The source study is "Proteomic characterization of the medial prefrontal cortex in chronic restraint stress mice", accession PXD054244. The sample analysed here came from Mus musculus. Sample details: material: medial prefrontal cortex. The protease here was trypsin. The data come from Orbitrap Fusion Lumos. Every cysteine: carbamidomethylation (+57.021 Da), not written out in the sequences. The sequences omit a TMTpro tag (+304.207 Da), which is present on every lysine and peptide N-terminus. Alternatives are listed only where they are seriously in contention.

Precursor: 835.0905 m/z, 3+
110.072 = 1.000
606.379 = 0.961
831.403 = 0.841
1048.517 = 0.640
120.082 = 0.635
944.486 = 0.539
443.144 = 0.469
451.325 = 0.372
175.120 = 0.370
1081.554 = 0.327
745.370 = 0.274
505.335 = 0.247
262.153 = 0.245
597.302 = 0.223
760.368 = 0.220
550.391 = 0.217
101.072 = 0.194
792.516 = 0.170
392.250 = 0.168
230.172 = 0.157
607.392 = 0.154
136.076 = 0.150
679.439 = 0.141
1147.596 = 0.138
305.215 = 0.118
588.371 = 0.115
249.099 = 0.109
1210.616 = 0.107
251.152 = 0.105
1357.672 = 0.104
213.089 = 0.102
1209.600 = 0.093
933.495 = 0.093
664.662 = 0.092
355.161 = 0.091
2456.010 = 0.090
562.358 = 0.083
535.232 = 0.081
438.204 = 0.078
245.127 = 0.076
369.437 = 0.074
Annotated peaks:
- y1 +R, 175.120
- y2 +S, 262.153
- y5 +TYA, 597.302
- y6 +Y, 760.368
- y7 +A, 831.403
- y8 +L, 944.486
- y9 +H, 1081.554
- y10 +Q, 1209.600
- b1 +S, 392.250
- b2 +L, 505.335
- b3 +T, 606.379
- b6 +PDD, 933.495
- b7 +D, 1048.517
- b8 +V, 1147.596
- y2-NH3, 245.127
- b3-H2O, 588.371
- int PD, 213.089
- int HL, 251.152
- int PDDD, 443.144
- imm Q, 101.072
- imm H, 110.072
- imm F, 120.082
- imm Y, 136.076
- whole tag, 305.215
Likeliest peptide: SLTPDDDVFQHLAYTYASR
ID confidence: 99%
Molecular formula: C106[13C]7H168N26[15N]2O36
Precursor mass error: +5.8 ppm
Intensity explained: 77%
Bond coverage: 14 of 18
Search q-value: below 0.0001
Organism: Mus musculus
Observed mass: 2502.250 Da
Order taken from the database: P4-D6, T15-A17